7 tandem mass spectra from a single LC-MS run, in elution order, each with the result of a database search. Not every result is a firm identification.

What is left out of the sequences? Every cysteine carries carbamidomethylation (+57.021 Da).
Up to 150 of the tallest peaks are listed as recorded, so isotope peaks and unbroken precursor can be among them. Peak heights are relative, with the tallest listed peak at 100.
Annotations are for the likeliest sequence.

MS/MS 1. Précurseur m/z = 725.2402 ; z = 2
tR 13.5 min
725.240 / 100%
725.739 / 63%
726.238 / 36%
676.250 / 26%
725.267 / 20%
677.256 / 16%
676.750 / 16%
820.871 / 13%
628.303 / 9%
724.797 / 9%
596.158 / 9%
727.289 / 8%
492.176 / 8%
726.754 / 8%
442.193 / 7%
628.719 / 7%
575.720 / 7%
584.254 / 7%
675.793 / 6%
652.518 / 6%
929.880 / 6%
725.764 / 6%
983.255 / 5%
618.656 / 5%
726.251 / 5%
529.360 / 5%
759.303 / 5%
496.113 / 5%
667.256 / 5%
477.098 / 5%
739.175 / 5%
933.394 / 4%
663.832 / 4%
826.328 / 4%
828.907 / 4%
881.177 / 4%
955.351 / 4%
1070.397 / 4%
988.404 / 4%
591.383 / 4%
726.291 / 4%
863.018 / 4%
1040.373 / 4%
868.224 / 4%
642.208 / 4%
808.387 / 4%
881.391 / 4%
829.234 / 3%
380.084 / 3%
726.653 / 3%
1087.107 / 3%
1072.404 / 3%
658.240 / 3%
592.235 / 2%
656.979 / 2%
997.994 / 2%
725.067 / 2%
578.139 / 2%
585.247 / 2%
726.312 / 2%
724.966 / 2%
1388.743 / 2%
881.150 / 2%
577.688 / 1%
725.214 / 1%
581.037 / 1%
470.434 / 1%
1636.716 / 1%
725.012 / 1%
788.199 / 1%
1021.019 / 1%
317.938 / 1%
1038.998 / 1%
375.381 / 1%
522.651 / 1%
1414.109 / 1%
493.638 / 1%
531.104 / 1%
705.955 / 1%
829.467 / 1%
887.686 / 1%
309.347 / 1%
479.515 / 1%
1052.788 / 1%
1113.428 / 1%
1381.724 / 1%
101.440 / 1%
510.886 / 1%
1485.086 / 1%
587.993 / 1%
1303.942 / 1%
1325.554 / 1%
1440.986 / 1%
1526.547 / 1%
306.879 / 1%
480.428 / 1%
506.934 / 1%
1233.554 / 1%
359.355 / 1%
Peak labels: y(6) at 826.328 | y(7) at 955.351 | y(8) at 1070.397 | b(3) at 380.084 | b(6) at 739.175 | b(7) at 868.224 | b(8) at 983.255 | b(4)-18 at 477.098 | precursor-98^2 at 676.250 | precursor^2 at 725.240 | precursor-98^2 13C at 676.750 | precursor-98^2 13C2 at 677.256 | precursor^2 13C at 725.739 | precursor^2 13C2 at 726.238
Sequence: PDS[Phospho]DEDEDYER
Confidence in the match: 0.95
Other contenders: none close
Peptide ends: one end was not made by the enzyme

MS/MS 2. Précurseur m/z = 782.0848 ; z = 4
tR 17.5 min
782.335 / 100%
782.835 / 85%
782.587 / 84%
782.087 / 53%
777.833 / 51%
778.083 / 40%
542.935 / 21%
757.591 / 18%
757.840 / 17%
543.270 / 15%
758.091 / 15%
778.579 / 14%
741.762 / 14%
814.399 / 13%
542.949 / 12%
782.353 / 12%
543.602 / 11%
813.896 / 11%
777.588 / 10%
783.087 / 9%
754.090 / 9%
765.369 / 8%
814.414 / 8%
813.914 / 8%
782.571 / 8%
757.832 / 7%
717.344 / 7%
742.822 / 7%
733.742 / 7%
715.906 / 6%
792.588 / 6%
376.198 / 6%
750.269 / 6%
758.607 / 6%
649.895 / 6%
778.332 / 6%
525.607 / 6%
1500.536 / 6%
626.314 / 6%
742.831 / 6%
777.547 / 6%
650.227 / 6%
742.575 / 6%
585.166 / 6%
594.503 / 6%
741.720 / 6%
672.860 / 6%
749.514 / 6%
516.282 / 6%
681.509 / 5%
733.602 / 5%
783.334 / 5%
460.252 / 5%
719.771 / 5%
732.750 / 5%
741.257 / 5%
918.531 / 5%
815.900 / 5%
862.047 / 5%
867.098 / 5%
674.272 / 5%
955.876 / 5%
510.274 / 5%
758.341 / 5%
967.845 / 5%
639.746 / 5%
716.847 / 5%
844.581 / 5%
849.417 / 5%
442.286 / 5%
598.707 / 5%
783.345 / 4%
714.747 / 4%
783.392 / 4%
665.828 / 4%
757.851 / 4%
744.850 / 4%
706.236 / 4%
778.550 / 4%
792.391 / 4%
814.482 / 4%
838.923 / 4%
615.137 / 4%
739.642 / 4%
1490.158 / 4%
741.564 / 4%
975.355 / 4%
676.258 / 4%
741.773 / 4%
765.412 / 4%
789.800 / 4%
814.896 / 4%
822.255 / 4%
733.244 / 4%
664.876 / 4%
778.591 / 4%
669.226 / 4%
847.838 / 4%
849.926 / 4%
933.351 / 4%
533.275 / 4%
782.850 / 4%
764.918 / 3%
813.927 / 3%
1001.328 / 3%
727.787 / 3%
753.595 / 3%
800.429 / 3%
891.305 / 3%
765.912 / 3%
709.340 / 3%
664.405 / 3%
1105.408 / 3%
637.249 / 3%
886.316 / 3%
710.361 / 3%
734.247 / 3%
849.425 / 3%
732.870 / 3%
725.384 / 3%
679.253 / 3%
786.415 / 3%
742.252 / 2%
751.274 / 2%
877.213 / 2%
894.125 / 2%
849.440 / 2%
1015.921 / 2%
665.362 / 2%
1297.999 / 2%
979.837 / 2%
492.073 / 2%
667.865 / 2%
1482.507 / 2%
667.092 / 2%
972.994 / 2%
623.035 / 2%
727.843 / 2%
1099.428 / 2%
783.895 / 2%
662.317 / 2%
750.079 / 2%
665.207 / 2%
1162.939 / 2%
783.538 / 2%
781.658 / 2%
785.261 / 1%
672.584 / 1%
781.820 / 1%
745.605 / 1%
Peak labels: y(12)^2 at 716.847 | y(13)^2 at 765.369 | y(14)^2 at 813.896 | y(14)^3 at 542.935 | y(15)^2 at 849.417 | b(5) at 676.258 | b(8) at 1001.328 | b(12)^2 at 714.747 | b(13)^2 at 750.269 | y(12)-98^2 at 667.865 | y(14)-98^2 at 764.918 | y(15)-98^2 at 800.429 | b(12)-17^2 at 706.236 | b(13)-17 at 1482.507 | b(13)-18^2 at 741.257 | b(13)-17^2 at 741.762 | b(14)-18^2 at 789.800 | precursor-98^4 at 757.591 | precursor-18^4 at 777.588 | precursor-17^4 at 777.833 | precursor^4 at 782.087 | y(14)^3 13C at 543.270 | y(14)^3 13C2 at 543.602 | y(12)^2 13C at 717.344 | precursor-98^4 13C at 757.840 | precursor-98^4 13C2 at 758.091 | precursor-98^4 13C3 at 758.341 | precursor-17^4 13C at 778.083 | precursor-17^4 13C2 at 778.332 | precursor-17^4 13C3 at 778.579 | precursor^4 13C at 782.335 | precursor^4 13C2 at 782.587 | precursor^4 13C3 at 782.835 | y(14)^2 13C at 814.399 | y(14)^2 13C2 at 814.896 | y(15)^2 13C at 849.926
Sequence: QRS[Phospho]HSGTS[Phospho]PDNTAPPPPPPRPQPSHS[Phospho]R
Confidence in the match: 0.15
Other contenders: QRS[Phospho]HSGTS[Phospho]PDNTAPPPPPPRPQPS[Phospho]HSR - 0.15; QRSHS[Phospho]GTS[Phospho]PDNTAPPPPPPRPQPSHS[Phospho]R - 0.10; QRSHS[Phospho]GTS[Phospho]PDNTAPPPPPPRPQPS[Phospho]HSR - 0.10
The peaks do not settle the modification site.

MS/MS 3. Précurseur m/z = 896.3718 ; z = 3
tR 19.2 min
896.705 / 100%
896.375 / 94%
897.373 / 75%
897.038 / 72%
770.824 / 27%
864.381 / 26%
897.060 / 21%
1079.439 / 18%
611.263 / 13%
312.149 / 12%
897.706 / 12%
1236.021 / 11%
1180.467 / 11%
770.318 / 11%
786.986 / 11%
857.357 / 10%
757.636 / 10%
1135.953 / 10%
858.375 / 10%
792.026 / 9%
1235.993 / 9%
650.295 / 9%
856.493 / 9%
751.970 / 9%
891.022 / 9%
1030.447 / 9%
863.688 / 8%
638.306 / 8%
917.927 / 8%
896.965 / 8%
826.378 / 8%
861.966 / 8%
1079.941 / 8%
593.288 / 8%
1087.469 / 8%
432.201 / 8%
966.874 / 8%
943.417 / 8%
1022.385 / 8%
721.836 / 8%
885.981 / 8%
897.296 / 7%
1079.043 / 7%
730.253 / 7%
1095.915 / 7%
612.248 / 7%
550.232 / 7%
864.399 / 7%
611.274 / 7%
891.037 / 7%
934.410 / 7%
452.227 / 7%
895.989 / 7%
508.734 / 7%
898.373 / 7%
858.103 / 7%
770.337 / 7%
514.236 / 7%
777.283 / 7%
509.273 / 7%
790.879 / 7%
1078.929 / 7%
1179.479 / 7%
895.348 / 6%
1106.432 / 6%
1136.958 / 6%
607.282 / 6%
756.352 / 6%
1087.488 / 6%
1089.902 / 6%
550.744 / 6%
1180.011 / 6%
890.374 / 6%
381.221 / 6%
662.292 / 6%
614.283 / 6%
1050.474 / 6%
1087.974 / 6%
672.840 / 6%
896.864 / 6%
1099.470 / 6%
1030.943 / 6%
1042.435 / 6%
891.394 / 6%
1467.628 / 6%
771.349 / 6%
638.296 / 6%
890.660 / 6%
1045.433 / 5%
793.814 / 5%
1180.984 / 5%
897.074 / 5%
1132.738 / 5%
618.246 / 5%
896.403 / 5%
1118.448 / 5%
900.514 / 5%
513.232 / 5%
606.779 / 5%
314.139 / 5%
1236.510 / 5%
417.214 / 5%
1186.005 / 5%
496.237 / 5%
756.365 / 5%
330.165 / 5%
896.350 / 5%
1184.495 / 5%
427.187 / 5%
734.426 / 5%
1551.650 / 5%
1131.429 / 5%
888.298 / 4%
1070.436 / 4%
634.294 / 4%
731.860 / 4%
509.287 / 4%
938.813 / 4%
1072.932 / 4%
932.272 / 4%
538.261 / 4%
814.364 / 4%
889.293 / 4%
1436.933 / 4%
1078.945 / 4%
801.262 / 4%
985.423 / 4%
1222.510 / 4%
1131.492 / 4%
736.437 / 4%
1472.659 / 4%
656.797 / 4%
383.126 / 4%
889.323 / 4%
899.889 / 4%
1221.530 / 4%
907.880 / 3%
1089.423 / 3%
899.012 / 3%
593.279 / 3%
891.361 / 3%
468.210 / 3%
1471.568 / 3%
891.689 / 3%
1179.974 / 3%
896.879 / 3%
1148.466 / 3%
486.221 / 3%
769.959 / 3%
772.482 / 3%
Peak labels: y(4) at 509.287 | y(6) at 734.426 | y(10)^2 at 638.296 | y(12)^2 at 770.318 | y(17)^2 at 1078.929 | y(18)^2 at 1135.953 | y(19)^2 at 1179.479 | y(20)^2 at 1236.021 | b(3) at 330.165 | b(7) at 756.352 | b(10) at 1148.466 | b(18)^2 at 1089.902 | y(17)-17^2 at 1070.436 | b(3)-18 at 312.149 | b(5)-18 at 513.232 | b(6)-17 at 611.263 | b(10)-98 at 1050.474 | b(10)-17 at 1131.429 | precursor-18^3 at 890.374 | y(19)^2 13C at 1179.974
Sequence: DTLSNPQS[Phospho]PQPS[Phospho]PYNS[Phospho]PKPQHK
Confidence in the match: 0.65
Other contenders: DTLSNPQS[Phospho]PQPS[Phospho]PY[Phospho]NSPKPQHK - 0.20
The peaks do not settle the modification site.

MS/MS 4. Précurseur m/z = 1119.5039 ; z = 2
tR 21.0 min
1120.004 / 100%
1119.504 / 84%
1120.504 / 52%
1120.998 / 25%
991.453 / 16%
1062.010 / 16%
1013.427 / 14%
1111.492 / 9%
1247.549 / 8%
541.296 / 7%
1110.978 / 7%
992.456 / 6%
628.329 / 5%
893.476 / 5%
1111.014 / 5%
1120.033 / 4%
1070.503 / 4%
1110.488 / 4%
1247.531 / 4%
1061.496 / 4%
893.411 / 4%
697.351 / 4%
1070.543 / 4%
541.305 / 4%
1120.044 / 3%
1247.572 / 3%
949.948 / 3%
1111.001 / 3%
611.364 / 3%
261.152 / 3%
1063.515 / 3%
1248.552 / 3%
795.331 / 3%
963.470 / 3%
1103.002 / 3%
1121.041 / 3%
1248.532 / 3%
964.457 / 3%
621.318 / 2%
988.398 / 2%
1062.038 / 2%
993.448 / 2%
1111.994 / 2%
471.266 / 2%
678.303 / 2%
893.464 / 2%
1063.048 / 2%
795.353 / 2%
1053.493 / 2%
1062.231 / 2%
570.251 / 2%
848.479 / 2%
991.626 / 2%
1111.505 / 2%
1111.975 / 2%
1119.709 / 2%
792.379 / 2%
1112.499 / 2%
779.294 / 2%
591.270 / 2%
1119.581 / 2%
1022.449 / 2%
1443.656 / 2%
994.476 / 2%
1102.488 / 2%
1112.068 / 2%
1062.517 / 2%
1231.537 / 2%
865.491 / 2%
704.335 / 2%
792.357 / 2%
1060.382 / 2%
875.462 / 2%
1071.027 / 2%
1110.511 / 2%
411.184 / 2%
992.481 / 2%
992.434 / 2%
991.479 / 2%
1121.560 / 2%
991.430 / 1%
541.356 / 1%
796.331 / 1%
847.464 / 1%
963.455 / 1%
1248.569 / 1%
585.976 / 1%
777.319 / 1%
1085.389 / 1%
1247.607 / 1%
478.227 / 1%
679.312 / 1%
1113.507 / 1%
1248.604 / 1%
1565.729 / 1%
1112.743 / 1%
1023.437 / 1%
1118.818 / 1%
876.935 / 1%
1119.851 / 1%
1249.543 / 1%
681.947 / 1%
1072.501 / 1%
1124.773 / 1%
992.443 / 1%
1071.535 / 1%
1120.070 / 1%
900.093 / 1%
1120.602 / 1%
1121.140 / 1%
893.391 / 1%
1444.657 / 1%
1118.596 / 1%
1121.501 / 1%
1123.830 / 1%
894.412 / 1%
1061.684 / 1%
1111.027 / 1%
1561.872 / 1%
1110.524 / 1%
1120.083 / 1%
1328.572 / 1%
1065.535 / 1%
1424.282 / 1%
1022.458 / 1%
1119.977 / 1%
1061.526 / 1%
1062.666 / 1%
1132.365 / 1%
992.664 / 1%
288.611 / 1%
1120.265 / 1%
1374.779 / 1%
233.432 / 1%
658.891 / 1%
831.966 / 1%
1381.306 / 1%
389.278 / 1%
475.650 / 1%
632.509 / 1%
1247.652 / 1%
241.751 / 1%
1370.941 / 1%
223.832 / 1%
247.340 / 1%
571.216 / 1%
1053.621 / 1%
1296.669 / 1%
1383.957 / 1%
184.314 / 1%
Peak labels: y(2) at 261.152 | y(5) at 591.270 | y(6) at 678.303 | y(7) at 792.357 | y(8) at 893.391 | y(9) at 1022.449 | y(11) at 1247.549 | y(13) at 1443.656 | y(18)^2 at 1013.427 | b(5) at 541.296 | b(6) at 628.329 | b(7) at 795.331 | b(9) at 991.453 | b(7)-98 at 697.351 | b(7)-18 at 777.319 | b(9)-98 at 893.476 | b(12)-98 at 1247.607 | b(12)-17 at 1328.572 | a(9) at 963.455 | precursor-98^2 at 1070.503 | precursor-18^2 at 1110.488 | precursor-17^2 at 1110.978 | precursor^2 at 1119.504 | int(PQETN) at 570.251 | y(6) 13C at 679.312 | b(7) 13C at 796.331 | y(13) 13C at 1444.657
Sequence: VLQEASS[Phospho]PVPQETNSNTDNK
Confidence in the match: 0.98
Other contenders: none close

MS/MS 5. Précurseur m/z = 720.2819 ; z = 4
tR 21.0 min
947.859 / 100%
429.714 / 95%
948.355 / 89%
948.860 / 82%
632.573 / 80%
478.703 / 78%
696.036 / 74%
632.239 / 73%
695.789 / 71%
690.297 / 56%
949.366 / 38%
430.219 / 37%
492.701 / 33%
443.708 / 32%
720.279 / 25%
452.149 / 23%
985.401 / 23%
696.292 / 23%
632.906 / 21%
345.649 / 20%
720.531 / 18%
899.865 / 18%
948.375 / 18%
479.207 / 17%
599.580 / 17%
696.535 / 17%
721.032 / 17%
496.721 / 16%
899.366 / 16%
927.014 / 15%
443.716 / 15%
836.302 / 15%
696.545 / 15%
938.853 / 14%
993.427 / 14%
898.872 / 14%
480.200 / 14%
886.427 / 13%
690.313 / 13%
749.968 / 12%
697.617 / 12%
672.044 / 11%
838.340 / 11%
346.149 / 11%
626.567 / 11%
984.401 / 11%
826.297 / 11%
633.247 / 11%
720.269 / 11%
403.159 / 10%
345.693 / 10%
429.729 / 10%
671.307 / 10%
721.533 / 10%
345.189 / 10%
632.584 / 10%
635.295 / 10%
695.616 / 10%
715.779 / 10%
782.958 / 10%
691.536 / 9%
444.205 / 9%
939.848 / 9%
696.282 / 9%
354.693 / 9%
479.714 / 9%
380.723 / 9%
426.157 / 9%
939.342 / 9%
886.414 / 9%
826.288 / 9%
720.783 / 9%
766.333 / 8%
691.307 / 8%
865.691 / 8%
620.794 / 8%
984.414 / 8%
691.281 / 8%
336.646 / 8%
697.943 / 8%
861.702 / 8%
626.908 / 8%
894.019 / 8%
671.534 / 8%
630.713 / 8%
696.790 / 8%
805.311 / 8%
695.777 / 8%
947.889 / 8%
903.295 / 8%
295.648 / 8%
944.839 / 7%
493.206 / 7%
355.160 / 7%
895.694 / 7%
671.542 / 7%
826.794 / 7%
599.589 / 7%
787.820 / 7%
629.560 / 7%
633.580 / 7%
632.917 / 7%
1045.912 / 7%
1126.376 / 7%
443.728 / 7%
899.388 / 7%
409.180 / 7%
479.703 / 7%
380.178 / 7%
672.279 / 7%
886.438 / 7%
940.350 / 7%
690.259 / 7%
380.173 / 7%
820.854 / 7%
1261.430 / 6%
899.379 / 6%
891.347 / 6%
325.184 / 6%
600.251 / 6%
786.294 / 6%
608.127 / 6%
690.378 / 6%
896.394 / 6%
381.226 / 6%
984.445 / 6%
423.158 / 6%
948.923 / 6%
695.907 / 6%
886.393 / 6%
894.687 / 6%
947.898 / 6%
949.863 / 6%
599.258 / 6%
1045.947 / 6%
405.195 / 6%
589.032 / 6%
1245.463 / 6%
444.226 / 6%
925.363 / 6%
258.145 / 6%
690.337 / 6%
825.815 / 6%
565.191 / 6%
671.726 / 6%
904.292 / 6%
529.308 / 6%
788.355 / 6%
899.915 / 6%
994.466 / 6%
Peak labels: y(3) at 405.195 | y(5) at 635.295 | y(6) at 766.333 | y(8)^2 at 496.721 | y(15)^2 at 947.859 | y(15)^3 at 632.239 | y(17)^2 at 1045.912 | y(17)^3 at 697.617 | y(20)^2 at 1261.430 | y(22)^3 at 927.014 | b(8) at 984.401 | b(8)^2 at 492.701 | b(15)^3 at 629.560 | y(2)-18 at 258.145 | y(13)-18^2 at 826.297 | y(15)-98^2 at 898.872 | y(15)-18^2 at 938.853 | y(15)-17^2 at 939.342 | b(6)-98 at 690.297 | b(6)-98^2 at 345.649 | b(8)-98 at 886.414 | b(8)-98^2 at 443.716 | b(11)-98^2 at 620.794 | precursor-98^4 at 695.789 | precursor-18^4 at 715.779 | precursor^4 at 720.279 | int(PQE) at 355.160 | b(6)-98^2 13C at 346.149 | b(8)^2 13C at 493.206 | y(15)^3 13C at 632.573 | y(15)^3 13C2 at 632.906 | precursor-98^4 13C at 696.036 | precursor-98^4 13C2 at 696.282 | precursor-98^4 13C2 at 696.292 | precursor-98^4 13C3 at 696.535 | precursor-98^4 13C3 at 696.545 | precursor^4 13C at 720.531 | precursor^4 13C2 at 720.783 | precursor^4 13C3 at 721.032 | y(13)-18^2 13C at 826.794 | y(15)-98^2 13C at 899.366 | y(15)-98^2 13C at 899.379 | y(15)-98^2 13C2 at 899.865 | y(15)-17^2 13C at 939.848 | y(15)-17^2 13C2 at 940.350 | y(15)^2 13C at 948.355 | y(15)^2 13C2 at 948.860 | y(15)^2 13C3 at 949.366
Sequence: VTRS[Phospho]PS[Phospho]PVPQEEHS[Phospho]DPEMTEEEK
Confidence in the match: 0.40
Other contenders: none close

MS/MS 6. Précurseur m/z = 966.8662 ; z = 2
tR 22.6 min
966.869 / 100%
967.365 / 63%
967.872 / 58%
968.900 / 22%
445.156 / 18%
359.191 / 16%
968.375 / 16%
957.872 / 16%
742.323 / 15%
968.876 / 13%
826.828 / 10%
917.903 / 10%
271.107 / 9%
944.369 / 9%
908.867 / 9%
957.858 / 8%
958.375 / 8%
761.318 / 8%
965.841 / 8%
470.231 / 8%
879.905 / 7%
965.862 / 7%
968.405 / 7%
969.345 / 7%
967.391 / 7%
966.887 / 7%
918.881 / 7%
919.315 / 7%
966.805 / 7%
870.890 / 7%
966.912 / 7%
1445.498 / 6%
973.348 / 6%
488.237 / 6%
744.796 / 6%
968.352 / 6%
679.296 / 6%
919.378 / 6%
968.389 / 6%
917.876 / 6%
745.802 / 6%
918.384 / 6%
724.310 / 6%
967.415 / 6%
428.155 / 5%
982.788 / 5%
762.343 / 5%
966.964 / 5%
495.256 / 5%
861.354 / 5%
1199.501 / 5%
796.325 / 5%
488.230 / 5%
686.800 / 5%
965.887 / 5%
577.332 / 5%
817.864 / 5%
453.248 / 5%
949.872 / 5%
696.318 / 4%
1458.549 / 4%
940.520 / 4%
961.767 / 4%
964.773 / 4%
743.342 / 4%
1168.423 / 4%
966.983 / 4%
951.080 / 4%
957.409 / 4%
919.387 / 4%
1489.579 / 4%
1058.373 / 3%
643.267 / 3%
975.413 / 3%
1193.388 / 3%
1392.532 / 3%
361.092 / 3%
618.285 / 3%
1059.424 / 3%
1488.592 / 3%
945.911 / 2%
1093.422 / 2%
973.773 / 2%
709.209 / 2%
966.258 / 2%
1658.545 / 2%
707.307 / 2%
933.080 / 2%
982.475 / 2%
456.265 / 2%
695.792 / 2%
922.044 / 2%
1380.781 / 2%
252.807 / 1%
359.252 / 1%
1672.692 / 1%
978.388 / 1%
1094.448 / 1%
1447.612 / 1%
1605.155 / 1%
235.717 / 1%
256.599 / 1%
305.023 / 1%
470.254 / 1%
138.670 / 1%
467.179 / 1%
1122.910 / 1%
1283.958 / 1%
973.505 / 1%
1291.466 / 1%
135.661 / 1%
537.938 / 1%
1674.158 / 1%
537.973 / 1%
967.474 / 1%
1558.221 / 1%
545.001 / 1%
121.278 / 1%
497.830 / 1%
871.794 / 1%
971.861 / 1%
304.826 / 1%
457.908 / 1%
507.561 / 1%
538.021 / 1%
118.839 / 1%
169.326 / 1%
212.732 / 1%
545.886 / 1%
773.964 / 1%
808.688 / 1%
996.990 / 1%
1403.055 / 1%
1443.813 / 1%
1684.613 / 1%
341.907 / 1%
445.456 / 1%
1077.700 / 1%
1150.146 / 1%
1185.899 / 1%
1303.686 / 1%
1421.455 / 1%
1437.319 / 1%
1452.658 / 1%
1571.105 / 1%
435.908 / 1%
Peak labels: none made
Sequence: no reliable match

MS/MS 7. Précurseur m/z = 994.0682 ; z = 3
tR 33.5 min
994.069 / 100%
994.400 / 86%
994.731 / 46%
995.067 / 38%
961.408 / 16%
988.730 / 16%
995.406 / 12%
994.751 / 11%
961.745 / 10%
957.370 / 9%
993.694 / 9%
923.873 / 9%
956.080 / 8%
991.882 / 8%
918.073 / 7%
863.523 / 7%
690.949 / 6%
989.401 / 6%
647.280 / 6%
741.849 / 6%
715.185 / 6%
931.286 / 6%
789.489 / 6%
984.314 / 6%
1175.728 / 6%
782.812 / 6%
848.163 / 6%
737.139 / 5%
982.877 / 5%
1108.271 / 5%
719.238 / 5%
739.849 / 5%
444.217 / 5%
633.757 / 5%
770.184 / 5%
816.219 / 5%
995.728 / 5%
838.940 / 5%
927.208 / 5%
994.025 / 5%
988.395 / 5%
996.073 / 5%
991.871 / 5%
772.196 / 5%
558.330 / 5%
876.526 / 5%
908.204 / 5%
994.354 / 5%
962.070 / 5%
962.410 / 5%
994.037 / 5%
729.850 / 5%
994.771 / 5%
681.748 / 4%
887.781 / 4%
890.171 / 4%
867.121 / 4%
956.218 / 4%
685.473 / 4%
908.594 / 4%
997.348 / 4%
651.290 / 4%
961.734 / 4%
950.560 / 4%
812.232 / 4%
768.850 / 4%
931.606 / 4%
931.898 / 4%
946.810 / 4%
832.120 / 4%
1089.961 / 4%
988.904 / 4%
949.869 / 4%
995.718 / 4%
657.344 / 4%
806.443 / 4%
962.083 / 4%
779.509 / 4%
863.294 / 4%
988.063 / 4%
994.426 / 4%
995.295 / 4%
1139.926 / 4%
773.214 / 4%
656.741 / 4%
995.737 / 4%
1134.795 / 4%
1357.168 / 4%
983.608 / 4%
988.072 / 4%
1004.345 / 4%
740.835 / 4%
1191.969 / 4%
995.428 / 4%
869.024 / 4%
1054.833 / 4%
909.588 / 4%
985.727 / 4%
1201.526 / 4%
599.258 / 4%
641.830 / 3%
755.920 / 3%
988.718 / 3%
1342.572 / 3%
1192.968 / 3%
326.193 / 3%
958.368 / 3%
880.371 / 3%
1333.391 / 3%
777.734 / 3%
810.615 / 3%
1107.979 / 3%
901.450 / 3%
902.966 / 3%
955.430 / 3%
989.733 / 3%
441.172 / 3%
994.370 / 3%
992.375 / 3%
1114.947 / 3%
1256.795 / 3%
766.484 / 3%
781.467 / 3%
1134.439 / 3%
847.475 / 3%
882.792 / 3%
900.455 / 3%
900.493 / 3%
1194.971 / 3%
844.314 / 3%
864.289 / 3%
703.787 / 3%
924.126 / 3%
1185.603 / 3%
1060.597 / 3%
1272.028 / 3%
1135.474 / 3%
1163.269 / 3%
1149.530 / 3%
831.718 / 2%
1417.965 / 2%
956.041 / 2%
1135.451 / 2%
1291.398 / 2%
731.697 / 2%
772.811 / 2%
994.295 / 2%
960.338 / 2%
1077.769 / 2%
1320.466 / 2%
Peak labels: none made
Sequence: not identified

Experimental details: Taxon: Homo sapiens. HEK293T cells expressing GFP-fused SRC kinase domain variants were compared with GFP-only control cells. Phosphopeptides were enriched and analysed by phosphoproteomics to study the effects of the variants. Sample conditions: strain: HEK293T; material: cell lysate; extract: TiO2 phosphopeptide enrichment. Digestion enzyme: trypsin.